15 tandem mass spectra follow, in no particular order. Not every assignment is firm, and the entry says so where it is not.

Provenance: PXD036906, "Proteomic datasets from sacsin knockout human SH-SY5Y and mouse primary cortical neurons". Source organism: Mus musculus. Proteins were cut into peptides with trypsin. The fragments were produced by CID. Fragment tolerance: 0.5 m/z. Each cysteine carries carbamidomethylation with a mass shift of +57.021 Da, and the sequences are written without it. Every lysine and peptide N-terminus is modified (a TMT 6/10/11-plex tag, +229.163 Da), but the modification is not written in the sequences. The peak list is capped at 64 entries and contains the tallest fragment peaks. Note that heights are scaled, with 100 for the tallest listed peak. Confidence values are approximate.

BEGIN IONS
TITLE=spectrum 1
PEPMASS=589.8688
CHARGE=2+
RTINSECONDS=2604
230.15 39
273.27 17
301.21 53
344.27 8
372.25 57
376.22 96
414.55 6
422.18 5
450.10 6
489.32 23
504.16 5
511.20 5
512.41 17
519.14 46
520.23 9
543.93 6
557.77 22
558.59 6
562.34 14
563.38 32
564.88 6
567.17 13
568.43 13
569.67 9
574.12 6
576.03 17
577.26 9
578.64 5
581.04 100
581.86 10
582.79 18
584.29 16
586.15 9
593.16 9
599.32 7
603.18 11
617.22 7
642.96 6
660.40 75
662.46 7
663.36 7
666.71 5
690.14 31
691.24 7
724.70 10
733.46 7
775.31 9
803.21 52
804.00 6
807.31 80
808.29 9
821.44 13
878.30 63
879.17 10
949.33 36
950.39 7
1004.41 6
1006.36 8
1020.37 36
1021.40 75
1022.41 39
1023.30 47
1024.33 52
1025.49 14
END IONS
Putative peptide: AAFGNIK
Match probability: 99%
Bonds covered: 6 of 6
Protein match: Protein EFR3 homolog B (Efr3b, Q6ZQ18)
Location: 243-249
Observed mass: 1177.723 Da
Interpreted peaks: b1+ 301.21, a2+ 344.27, b2+ 372.25, y1+ 376.22, y2+ 489.32, b3+ 519.14, b3+ isotope 520.23, b4+ 576.03, precursor-H2O++ 581.04, y3-NH3+ 586.15, y3+ 603.18, y4+ 660.40, b5+ 690.14, b5+ isotope 691.24, a6+ 775.31, b6+ 803.21, y5+ 807.31, y5+ isotope 808.29, y6+ 878.30, y6+ isotope 879.17

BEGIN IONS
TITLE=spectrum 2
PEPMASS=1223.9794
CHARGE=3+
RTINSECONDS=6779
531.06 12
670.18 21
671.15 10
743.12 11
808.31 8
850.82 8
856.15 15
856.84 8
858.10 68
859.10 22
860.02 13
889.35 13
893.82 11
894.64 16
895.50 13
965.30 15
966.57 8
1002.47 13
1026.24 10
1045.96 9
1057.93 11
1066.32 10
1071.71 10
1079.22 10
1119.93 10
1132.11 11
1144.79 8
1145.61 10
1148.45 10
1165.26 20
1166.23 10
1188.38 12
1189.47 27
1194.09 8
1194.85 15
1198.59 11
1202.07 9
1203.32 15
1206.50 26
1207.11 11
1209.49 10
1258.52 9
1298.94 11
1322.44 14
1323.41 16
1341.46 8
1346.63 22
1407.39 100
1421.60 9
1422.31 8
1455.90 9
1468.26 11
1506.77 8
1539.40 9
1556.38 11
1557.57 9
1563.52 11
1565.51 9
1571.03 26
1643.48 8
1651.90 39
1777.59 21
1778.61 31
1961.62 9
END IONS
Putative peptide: EGDVLDPASLDTLSTTDFAAVEEVAPAKPPR
Match probability: 90%
Bonds covered: 9 of 30
Protein match: WD repeat-containing protein 44 (Wdr44, Q6NVE8)
Location: 188-218
Observed mass: 3668.916 Da
Interpreted peaks: b3+ 531.06, b5+ 743.12, b6+ 858.10, b6+ isotope 859.10, y7+ 965.30, b8+ 1026.24, y18++ 1057.93, y20++ or b21-H2O++ 1165.26, y10+ or y23++ 1322.44, b11-H2O+ 1323.41, b11+ 1341.46, y11+ 1421.60, y13+ 1563.52

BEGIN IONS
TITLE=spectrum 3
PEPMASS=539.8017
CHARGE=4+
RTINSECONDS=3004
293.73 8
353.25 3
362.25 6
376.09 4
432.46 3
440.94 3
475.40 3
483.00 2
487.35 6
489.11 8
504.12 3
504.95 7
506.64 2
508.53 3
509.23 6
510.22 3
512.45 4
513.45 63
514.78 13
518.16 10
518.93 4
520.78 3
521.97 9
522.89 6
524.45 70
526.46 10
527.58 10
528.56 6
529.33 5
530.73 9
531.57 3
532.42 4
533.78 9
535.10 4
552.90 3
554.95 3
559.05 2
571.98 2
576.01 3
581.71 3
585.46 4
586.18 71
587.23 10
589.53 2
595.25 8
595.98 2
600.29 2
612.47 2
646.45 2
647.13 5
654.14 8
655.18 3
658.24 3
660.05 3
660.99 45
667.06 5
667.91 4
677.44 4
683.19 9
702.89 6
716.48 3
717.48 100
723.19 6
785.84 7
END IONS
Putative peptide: KFETAPGMIHPGAWR
Match probability: 99%
Bonds covered: 5 of 14
Protein match: Isoform 5 of Ubiquitin-associated protein 2-like (Ubap2l, Q80X50-5)
Location: 249-263
Observed mass: 2155.178 Da
Interpreted peaks: y4+ 489.11, b10+++ 524.45, y5+ 586.18, b7++ 595.25, b8++ 660.99, b9++ 717.48, y6+ 723.19

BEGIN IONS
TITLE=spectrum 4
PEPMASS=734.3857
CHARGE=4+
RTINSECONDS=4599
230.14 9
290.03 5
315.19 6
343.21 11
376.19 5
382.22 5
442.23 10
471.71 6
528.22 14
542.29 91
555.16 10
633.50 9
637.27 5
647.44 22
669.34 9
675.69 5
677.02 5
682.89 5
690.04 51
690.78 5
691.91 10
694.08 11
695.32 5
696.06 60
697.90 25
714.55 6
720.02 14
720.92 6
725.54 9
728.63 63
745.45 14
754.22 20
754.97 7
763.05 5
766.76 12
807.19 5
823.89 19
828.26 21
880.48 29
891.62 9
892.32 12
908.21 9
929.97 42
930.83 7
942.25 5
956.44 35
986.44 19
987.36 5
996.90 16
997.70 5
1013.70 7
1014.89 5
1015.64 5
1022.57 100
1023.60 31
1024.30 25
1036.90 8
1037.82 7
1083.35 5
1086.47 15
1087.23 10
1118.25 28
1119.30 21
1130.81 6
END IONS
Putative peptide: LLVCNIDGCLTNGHIYVSGDQK
Match probability: 90%
Bonds covered: 5 of 21
Protein match: N-acylneuraminate cytidylyltransferase (Cmas, Q99KK2)
Location: 275-296
Observed mass: 2933.514 Da
Interpreted peaks: a1+ 315.19, b1+ 343.21, y1+ 376.19, y5++ 382.22, y16++ 996.90, b16++ 1036.90, b17++ 1086.47

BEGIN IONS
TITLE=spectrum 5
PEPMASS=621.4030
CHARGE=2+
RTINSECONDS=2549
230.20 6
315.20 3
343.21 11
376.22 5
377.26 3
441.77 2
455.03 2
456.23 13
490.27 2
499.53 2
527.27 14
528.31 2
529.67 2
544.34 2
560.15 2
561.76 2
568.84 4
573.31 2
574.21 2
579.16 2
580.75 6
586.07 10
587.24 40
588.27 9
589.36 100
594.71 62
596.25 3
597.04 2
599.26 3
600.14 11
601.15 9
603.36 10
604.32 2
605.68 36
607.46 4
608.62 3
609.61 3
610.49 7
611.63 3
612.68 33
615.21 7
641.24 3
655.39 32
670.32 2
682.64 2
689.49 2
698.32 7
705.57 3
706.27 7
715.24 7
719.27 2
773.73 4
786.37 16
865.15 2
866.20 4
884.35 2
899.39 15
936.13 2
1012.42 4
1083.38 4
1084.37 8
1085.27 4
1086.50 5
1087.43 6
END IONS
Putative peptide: LLAQPNK
Match probability: 99%
Bonds covered: 6 of 6
Protein match: Mediator of RNA polymerase II transcription subunit 13-like (Med13l, Q6JPI3)
Location: 667-673
Observed mass: 1240.791 Da
Interpreted peaks: a1+ 315.20, b1+ 343.21, y1+ 376.22, b2+ 456.23, y2+ 490.27, b3+ 527.27, b3+ isotope 528.31, y3+ 587.24, y3+ isotope 588.27, precursor-H2O++ 612.68, b4+ 655.39, y4-NH3+ 698.32, y4+ 715.24, y5+ 786.37, y6+ 899.39

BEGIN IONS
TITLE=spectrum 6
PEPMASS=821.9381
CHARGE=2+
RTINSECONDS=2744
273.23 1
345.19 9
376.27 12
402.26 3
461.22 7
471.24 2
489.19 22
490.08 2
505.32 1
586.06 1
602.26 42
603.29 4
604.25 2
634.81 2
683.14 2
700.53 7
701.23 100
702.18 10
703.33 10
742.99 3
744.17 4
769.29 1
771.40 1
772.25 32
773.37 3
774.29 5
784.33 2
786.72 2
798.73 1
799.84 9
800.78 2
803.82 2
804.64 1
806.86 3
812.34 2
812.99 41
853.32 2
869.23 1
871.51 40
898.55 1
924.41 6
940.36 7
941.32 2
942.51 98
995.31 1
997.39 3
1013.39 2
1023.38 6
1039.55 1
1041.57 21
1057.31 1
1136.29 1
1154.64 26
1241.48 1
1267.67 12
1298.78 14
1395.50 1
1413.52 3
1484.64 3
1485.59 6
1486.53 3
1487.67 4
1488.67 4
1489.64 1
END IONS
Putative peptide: DGSPDAPATPEK
Match probability: 99%
Bonds covered: 10 of 11
Protein match: Microtubule-associated protein 2 (Map2, P20357)
Location: 1350-1361
Observed mass: 1641.862 Da
Interpreted peaks: b1+ 345.19, y1+ 376.27, b2+ 402.26, a3+ 461.22, b3-H2O+ 471.24, b3+ 489.19, b3+ isotope 490.08, y2+ 505.32, y3+ 602.26, y3+ isotope 603.29, b5-H2O+ 683.14, b5+ 701.23, b5+ isotope 702.18, b6+ 772.25, b6+ isotope 773.37, y5+ 774.29, precursor-H2O++ 812.99, y6+ 871.51, y7-H2O+ 924.41, b8+ 940.36, b8+ isotope 941.32, y7+ 942.51, b9-H2O+ 1023.38, b9+ 1041.57, y9+ 1154.64, b11+ 1267.67, y11+ 1298.78

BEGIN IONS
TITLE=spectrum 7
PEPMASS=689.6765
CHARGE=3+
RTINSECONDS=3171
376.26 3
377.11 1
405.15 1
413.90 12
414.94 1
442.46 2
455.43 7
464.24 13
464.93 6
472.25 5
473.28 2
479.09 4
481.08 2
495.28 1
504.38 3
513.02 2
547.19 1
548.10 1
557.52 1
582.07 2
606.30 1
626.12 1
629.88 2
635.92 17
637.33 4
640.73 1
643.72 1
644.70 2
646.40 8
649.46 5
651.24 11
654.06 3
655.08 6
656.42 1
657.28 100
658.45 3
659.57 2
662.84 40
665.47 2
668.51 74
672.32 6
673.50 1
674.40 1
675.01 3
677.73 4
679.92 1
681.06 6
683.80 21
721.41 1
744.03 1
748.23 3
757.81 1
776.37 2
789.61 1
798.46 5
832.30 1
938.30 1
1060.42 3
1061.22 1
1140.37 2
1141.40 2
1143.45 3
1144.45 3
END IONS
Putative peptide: EM(+15.99)GT(+79.97)PLADTPTRPVTR
Match probability: 70%
Competing matches: EM(+15.99)GTPLADT(+79.97)PTRPVTR 15%
Protein match: Dihydropyrimidinase-related protein 5 (Dpysl5, Q9EQF6)
Location: 506-521
Observed mass: 2066.008 Da
Interpreted peaks, taking the likeliest candidate: y7++ 413.90, y8++ 464.24, y4+ 472.25, y4+ isotope 473.28, b4-H3PO4+ 646.40, precursor-H3PO4+++ 657.28, y12++ 662.84, precursor-H2O+++ 683.80, b8+ 1140.37, b8+ isotope 1141.40, b9-H3PO4+ 1143.45

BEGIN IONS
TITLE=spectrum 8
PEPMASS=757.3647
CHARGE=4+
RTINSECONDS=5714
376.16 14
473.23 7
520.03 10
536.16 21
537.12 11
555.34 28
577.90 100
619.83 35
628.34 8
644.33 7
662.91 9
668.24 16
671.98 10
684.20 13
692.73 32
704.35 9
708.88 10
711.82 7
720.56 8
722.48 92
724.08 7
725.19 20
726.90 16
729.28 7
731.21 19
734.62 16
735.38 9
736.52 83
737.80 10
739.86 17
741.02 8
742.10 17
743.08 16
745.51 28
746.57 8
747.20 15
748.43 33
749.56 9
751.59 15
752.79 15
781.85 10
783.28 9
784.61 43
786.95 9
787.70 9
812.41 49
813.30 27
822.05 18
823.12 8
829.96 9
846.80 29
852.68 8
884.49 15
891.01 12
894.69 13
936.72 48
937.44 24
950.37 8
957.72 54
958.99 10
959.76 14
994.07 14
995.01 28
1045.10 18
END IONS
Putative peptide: RAQCYMDTEQFEEAVRDYEK
Match probability: 99%
Bonds covered: 9 of 19
Protein match: DnaJ homolog subfamily C member 7 (Dnajc7, Q9QYI3)
Location: 334-353
Observed mass: 3025.430 Da
Interpreted peaks: y1+ 376.16, b7++ 577.90, y8++ 619.83, b8++ 628.34, y3+ 668.24, b9++ 692.73, b4+ 745.51, b4+ isotope 746.57, y4+ 783.28, y13++ 936.72, b13++ 959.76

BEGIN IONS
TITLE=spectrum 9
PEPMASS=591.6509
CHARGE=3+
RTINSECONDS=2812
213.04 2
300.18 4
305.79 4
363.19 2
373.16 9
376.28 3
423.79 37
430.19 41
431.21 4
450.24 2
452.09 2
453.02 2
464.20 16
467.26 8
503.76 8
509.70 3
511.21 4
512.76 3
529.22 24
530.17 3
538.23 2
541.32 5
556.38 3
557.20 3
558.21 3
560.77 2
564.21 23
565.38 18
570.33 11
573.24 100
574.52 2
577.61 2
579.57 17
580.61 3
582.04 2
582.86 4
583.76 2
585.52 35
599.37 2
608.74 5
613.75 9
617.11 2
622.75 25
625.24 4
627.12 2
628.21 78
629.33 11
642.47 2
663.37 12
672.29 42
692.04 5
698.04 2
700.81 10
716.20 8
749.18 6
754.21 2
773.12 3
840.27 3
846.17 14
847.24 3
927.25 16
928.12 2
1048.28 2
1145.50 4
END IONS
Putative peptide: TPTVPDSPGYVGPTR
Match probability: 99%
Bonds covered: 8 of 14
Protein match: Protein MTSS 2 (Mtss2, Q6P9S0)
Location: 558-572
Observed mass: 1771.931 Da
Interpreted peaks: y3+ 373.16, y8++ 423.79, y4+ 430.19, y4+ isotope 431.21, b7++ 464.20, y9++ 467.26, b8-H2O++ 503.76, b8++ 512.76, y5+ or b3+ 529.22, b9++ 541.32, y11-H2O++ 564.21, y11++ 573.24, precursor-H2O+++ 585.52, b10-H2O++ or y12-H2O++ 613.75, y12++ or b10++ 622.75, b4+ 628.21, b4+ isotope 629.33, b11-H2O++ 663.37, b11++ 672.29, b12++ 700.81, b6+ 840.27, y8+ 846.17, y8+ isotope 847.24, b7+ 927.25, b7+ isotope 928.12, y10+ 1048.28, y11+ 1145.50

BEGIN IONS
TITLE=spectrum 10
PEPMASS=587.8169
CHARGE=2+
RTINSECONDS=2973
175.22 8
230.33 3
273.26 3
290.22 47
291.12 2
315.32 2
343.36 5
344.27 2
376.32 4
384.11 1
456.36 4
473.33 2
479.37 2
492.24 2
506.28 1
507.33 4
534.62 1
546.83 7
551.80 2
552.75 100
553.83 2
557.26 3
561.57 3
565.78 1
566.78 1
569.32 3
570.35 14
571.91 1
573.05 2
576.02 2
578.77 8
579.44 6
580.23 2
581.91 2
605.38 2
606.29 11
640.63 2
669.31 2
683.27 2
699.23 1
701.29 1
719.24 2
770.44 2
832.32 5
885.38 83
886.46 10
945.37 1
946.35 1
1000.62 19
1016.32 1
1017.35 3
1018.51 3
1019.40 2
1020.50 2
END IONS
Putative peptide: LLENADDR
Match probability: 98%
Bonds covered: 5 of 7
Protein match: Ephexin-1 (Ngef, Q8CHT1)
Location: 568-575
Observed mass: 1173.619 Da
Interpreted peaks: y1+ 175.22, y2-NH3+ 273.26, y2+ 290.22, b1+ 343.36, b2+ 456.36, y6+ 719.24, b5+ 770.44, y7+ 832.32, b6+ 885.38, b6+ isotope 886.46, b7+ 1000.62

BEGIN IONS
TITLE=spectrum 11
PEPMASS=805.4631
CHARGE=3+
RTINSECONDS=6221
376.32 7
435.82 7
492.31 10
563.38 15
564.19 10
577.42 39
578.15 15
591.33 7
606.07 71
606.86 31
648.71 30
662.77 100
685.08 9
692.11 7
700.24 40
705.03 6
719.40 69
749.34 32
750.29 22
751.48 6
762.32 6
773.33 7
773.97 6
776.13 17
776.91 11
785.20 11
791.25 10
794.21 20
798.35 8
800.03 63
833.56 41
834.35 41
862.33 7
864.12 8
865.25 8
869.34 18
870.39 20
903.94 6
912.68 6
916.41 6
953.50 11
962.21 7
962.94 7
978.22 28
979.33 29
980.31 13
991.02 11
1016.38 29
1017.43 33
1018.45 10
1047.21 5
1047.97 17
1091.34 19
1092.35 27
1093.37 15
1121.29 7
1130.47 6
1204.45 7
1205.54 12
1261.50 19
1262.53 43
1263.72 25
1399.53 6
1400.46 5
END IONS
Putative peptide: LLQTIAFHGLLNDGTVGIFR
Match probability: 99%
Bonds covered: 12 of 19
Protein match: Protein zyg-11 homolog B (Zyg11b, Q3UFS0)
Location: 58-77
Observed mass: 2413.367 Da
Interpreted peaks: y16+++ or b8++ 577.42, y5+ 591.33, b9++ 606.07, b10++ 662.77, y6+ 692.11, y13++ 700.24, b11++ 719.40, y7+ 749.34, y14++ 773.33, b12++ 776.13, b5+ 798.35, b13++ 833.56, b14++ 862.33, y8+ 864.12, y16++ 865.25, b6+ 869.34, b16-NH3++ or b16-H2O++ 953.50, y9+ 978.22, b7+ 1016.38, y10+ 1091.34, y11+ 1204.45, y12+ 1261.50

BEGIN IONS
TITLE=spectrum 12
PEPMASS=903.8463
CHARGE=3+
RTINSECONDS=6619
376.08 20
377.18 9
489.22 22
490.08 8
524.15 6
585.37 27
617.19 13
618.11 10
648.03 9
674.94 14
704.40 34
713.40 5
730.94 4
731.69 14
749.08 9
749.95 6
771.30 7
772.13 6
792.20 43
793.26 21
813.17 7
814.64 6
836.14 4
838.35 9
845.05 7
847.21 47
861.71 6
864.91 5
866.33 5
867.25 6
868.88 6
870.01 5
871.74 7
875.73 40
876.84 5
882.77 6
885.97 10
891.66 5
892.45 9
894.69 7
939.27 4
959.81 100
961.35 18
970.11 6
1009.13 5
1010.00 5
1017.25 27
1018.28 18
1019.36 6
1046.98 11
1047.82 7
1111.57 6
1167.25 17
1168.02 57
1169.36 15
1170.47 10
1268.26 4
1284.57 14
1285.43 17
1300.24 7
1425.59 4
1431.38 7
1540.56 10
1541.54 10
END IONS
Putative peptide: LAQSYPAGPPTLDPINDLQLK
Match probability: 99%
Bonds covered: 7 of 20
Observed mass: 2708.517 Da
Interpreted peaks: y1+ 376.08, y2+ 489.22, y2+ isotope 490.08, b3-H2O+ 524.15, y8++ 585.37, y3+ 617.19, b12-H2O++ 704.40, b5+ 792.20, b5+ isotope 793.26, y13-NH3++ or y13-H2O++ 838.35, y13++ 847.21, y14-H2O++ 866.33, b15++ or y14++ 875.73, y16++ 959.81, b8+ 1017.25, b8+ isotope 1018.28, b18++ 1046.98, b20++ 1168.02, y8+ 1169.36, y8+ isotope 1170.47, y9+ 1284.57, b12+ 1425.59, b13+ 1540.56, b13+ isotope 1541.54

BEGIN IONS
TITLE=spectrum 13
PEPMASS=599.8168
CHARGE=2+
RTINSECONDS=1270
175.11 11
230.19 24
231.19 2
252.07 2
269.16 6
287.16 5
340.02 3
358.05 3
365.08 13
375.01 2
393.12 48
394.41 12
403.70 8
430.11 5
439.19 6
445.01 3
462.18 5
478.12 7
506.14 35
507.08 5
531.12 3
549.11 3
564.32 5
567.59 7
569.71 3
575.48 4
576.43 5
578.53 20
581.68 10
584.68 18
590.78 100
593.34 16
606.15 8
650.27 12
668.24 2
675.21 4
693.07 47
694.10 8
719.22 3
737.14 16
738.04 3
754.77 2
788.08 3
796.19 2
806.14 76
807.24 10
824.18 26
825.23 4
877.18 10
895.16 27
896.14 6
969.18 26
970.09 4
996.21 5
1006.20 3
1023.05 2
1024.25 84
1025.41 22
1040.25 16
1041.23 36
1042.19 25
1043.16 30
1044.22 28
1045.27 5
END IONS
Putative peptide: YISGSSAER
Match probability: 99%
Bonds covered: 8 of 8
Protein match: Rhomboid domain-containing protein 2 (Rhbdd2, Q8VEK2)
Location: 231-239
Observed mass: 1197.619 Da
Interpreted peaks: y1+ 175.11, y3-NH3+ 358.05, a1+ 365.08, y3+ 375.01, b1+ 393.12, y8++ 403.70, y4-NH3+ 445.01, y4+ 462.18, a2+ 478.12, b2+ 506.14, b2+ isotope 507.08, y5-H2O+ 531.12, y5+ 549.11, precursor-H2O++ 590.78, b3+ 593.34, y6+ 606.15, b4+ 650.27, y7-H2O+ 675.21, y7+ 693.07, y7+ isotope 694.10, b5-H2O+ 719.22, b5+ 737.14, b5+ isotope 738.04, y8-H2O+ 788.08, a6+ 796.19, y8+ 806.14, y8+ isotope 807.24, b6+ 824.18, b6+ isotope 825.23, b7-H2O+ 877.18, b7+ 895.16, b7+ isotope 896.14, b8-H2O+ 1006.20, b8+ 1024.25, b8+ isotope 1025.41

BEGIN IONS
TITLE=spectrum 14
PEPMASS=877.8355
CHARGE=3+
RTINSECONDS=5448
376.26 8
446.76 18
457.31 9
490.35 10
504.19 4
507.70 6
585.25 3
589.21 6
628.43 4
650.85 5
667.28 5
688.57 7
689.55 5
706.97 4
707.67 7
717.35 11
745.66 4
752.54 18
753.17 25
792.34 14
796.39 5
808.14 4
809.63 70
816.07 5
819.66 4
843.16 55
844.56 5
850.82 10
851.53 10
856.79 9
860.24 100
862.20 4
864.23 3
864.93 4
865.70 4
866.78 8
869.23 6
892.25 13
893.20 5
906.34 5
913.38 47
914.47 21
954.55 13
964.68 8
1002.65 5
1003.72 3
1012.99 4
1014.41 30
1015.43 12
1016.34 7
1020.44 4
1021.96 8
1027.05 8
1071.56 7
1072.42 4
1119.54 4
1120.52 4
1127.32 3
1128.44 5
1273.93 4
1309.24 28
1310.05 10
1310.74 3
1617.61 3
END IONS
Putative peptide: FLPGYVGGVQEGAITPAGVVNK
Match probability: 99%
Bonds covered: 9 of 21
Protein match: 7-dehydrocholesterol reductase (Dhcr7, O88455)
Location: 117-138
Observed mass: 2630.485 Da
Interpreted peaks: y1+ 376.26, y7++ 457.31, y2+ or b2+ 490.35, y8++ 507.70, y3+ 589.21, y11++ 628.43, b12++ 717.35, b13++ 753.17, b14++ 809.63, b15-H2O++ 850.82, b15++ 860.24, b6+ 906.34, y7+ 913.38, y7+ isotope 914.47, b8-H2O+ 1002.65, b8-H2O+ isotope 1003.72, b19-H2O++ 1012.99, y8+ 1014.41, y8+ isotope 1015.43, b8+ 1020.44, b19++ 1021.96

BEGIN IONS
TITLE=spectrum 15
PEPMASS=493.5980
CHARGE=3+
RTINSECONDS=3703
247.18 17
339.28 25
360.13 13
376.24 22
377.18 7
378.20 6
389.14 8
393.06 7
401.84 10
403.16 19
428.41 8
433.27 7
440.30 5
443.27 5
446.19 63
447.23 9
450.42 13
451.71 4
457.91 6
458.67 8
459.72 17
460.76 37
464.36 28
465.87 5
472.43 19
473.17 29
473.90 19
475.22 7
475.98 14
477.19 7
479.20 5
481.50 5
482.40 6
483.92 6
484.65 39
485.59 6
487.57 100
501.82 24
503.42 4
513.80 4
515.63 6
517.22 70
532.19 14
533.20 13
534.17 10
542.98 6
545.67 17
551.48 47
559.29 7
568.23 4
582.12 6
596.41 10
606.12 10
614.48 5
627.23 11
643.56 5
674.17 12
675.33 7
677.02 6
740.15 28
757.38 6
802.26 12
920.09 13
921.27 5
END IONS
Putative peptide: DNFAQDLGTLR
Match probability: 99%
Bonds covered: 7 of 10
Protein match: Glial fibrillary acidic protein (Gfap, P03995)
Location: 139-149
Observed mass: 1477.772 Da
Interpreted peaks: y3+ 389.14, y7++ 401.84, b5++ 403.16, y4+ 446.19, y4+ isotope 447.23, b6++ 460.76, precursor-H2O+++ 487.57, y9-H2O++ 501.82, b7++ 517.22, b8++ 545.67, y5+ 559.29, b9++ 596.41, b3+ 606.12, y6+ 674.17, y6+ isotope 675.33, y7+ 802.26